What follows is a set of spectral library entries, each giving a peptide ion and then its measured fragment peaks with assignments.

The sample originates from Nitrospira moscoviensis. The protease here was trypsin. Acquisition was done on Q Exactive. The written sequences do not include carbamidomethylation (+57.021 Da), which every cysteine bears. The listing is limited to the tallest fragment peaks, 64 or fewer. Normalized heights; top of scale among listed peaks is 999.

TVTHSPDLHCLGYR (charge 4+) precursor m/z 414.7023
Mz 120.080 relInt 254
Mz 122.070 relInt 74
Mz 128.106 relInt 172
Mz 129.102 relInt 239
Mz 130.085 relInt 112
Mz 133.042 relInt 74 ion imm(C(cam))
Mz 136.075 relInt 262 ion imm(Y)
Mz 147.112 relInt 69
Mz 155.116 relInt 106
Mz 157.095 relInt 88
Mz 158.091 relInt 103 ion y1-NH3
Mz 166.060 relInt 161
Mz 167.091 relInt 135
Mz 169.132 relInt 146
Mz 173.127 relInt 947 ion a2
Mz 175.118 relInt 367 ion y1
Mz 183.112 relInt 86 ion b2-H2O
Mz 185.091 relInt 100
Mz 185.164 relInt 999
Mz 195.087 relInt 182
Mz 197.127 relInt 64
Mz 199.179 relInt 167
Mz 201.122 relInt 599 ion b2
Mz 211.117 relInt 61
Mz 213.085 relInt 143
Mz 213.158 relInt 427
Mz 219.149 relInt 55
Mz 221.101 relInt 65
Mz 222.085 relInt 60
Mz 225.096 relInt 130
Mz 227.174 relInt 81
Mz 229.117 relInt 114
Mz 234.122 relInt 77
Mz 239.112 relInt 417
Mz 246.125 relInt 90
Mz 251.148 relInt 136
Mz 255.144 relInt 60
Mz 276.165 relInt 965
Mz 285.132 relInt 80
Mz 300.118 relInt 119 ion int(SPD)
Mz 320.168 relInt 57 ion y2-H2O
Mz 326.142 relInt 87 ion int(THS)
Mz 338.182 relInt 87 ion y2
Mz 344.975 relInt 433
Mz 378.176 relInt 78 ion y3-NH3
Mz 391.191 relInt 114
Mz 395.201 relInt 232 ion y3
Mz 403.189 relInt 281 ion y6++
Mz 442.276 relInt 69
Mz 457.287 relInt 69
Mz 459.734 relInt 168 ion y7++
Mz 499.297 relInt 169
Mz 504.277 relInt 237
Mz 508.285 relInt 220 ion y4
Mz 565.772 relInt 154 ion y9++
Mz 600.344 relInt 384
Mz 609.290 relInt 108 ion y10++
Mz 617.358 relInt 970
Mz 651.296 relInt 80 ion y5-NH3
Mz 668.315 relInt 642 ion y5
Mz 730.432 relInt 97
Mz 805.376 relInt 221 ion y6
Mz 884.409 relInt 58
Mz 1130.564 relInt 68
Confidence: 99%

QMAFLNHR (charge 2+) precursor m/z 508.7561
Mz 72.081 relInt 999
Mz 72.255 relInt 50
Mz 72.463 relInt 127
Mz 72.468 relInt 212
Mz 72.471 relInt 115
Mz 75.253 relInt 67
Mz 83.061 relInt 94
Mz 84.045 relInt 169 ion imm(Q-NH3)
Mz 84.081 relInt 72
Mz 86.097 relInt 375 ion imm(L/I)
Mz 91.058 relInt 70
Mz 92.902 relInt 56
Mz 101.071 relInt 313 ion a1
Mz 110.071 relInt 239 ion imm(H)
Mz 112.087 relInt 77 ion imm(R-NH3)
Mz 119.124 relInt 55
Mz 120.080 relInt 494 ion imm(F)
Mz 124.755 relInt 59
Mz 129.102 relInt 223
Mz 147.112 relInt 118
Mz 153.582 relInt 67
Mz 157.096 relInt 125
Mz 167.080 relInt 332
Mz 171.148 relInt 476
Mz 175.118 relInt 364 ion y1
Mz 184.107 relInt 130
Mz 199.143 relInt 200
Mz 203.911 relInt 71
Mz 207.579 relInt 68
Mz 214.100 relInt 227
Mz 221.960 relInt 70
Mz 228.134 relInt 93
Mz 232.110 relInt 102 ion a2
Mz 242.094 relInt 136 ion b2-H2O
Mz 268.115 relInt 74
Mz 314.112 relInt 70 ion b3-NH3
Mz 387.542 relInt 77
Mz 401.201 relInt 170
Mz 409.188 relInt 104 ion y3-NH3
Mz 426.217 relInt 177 ion y3
Mz 450.737 relInt 58
Mz 461.361 relInt 68
Mz 462.246 relInt 88
Mz 462.324 relInt 77
Mz 499.752 relInt 93 ion precursor-H2O++
Mz 533.280 relInt 84
Mz 539.300 relInt 282 ion y4
Mz 686.366 relInt 220 ion y5
Mz 691.344 relInt 225
Mz 731.655 relInt 95
Mz 757.400 relInt 270 ion y6
Mz 802.368 relInt 73
Mz 819.406 relInt 318
Confidence: 99%

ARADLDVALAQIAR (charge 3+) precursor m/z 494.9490
Mz 110.071 relInt 171
Mz 112.075 relInt 270
Mz 120.080 relInt 470
Mz 129.102 relInt 388
Mz 130.065 relInt 623
Mz 130.086 relInt 174
Mz 130.996 relInt 121
Mz 132.759 relInt 103
Mz 136.075 relInt 463
Mz 147.113 relInt 113
Mz 153.583 relInt 109
Mz 157.133 relInt 376
Mz 159.090 relInt 288
Mz 170.060 relInt 141
Mz 171.112 relInt 120
Mz 175.118 relInt 510 ion y1
Mz 185.128 relInt 179
Mz 187.144 relInt 134
Mz 194.146 relInt 122
Mz 199.181 relInt 229
Mz 201.123 relInt 132
Mz 209.038 relInt 126
Mz 221.923 relInt 122
Mz 265.588 relInt 117
Mz 359.234 relInt 132 ion y3
Mz 426.314 relInt 150
Mz 470.340 relInt 189
Mz 487.294 relInt 267 ion y4
Mz 558.333 relInt 589 ion y5
Mz 579.281 relInt 207
Mz 604.297 relInt 156
Mz 642.318 relInt 999 ion b6
Mz 671.411 relInt 415 ion y6
Mz 741.377 relInt 349 ion b7
Mz 763.408 relInt 181
Mz 784.419 relInt 139 ion a8
Mz 812.415 relInt 460 ion b8
Confidence: 99%

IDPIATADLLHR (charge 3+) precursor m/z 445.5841
Mz 103.039 relInt 11
Mz 110.071 relInt 27 ion imm(H)
Mz 120.080 relInt 44
Mz 129.102 relInt 37
Mz 130.064 relInt 11
Mz 145.096 relInt 22
Mz 149.044 relInt 79
Mz 155.081 relInt 14
Mz 157.133 relInt 27
Mz 167.054 relInt 276
Mz 168.055 relInt 20
Mz 173.091 relInt 27
Mz 175.118 relInt 98 ion y1
Mz 183.112 relInt 52
Mz 183.148 relInt 245
Mz 185.092 relInt 11
Mz 185.127 relInt 18
Mz 201.122 relInt 88 ion a2
Mz 211.143 relInt 57
Mz 213.086 relInt 17
Mz 215.138 relInt 13
Mz 223.062 relInt 33
Mz 225.041 relInt 64
Mz 229.117 relInt 65 ion b2
Mz 239.093 relInt 12
Mz 241.092 relInt 10
Mz 269.676 relInt 12 ion y4++
Mz 282.180 relInt 31 ion int(PIA)
Mz 288.120 relInt 10 ion int(TAD)
Mz 295.150 relInt 12 ion y2-NH3
Mz 312.176 relInt 62 ion y2
Mz 324.983 relInt 12
Mz 341.016 relInt 58
Mz 342.995 relInt 49
Mz 359.026 relInt 999
Mz 362.706 relInt 16 ion y6++
Mz 369.546 relInt 12 ion y10+++
Mz 397.207 relInt 11 ion int(DPIA)
Mz 413.231 relInt 20 ion y7++
Mz 425.260 relInt 74 ion y3
Mz 429.085 relInt 27
Mz 439.743 relInt 18 ion y8-H2O++
Mz 448.746 relInt 18 ion y8++
Mz 538.342 relInt 69 ion y4
Mz 569.286 relInt 23 ion int(PIATAD)
Mz 631.285 relInt 12
Mz 653.367 relInt 50 ion y5
Mz 662.390 relInt 16
Mz 724.405 relInt 62 ion y6
Mz 777.414 relInt 21
Mz 825.447 relInt 63 ion y7
Mz 878.474 relInt 11 ion y8-H2O
Mz 896.488 relInt 134 ion y8
Mz 898.483 relInt 11
Mz 1009.564 relInt 20 ion y9
Confidence: 99%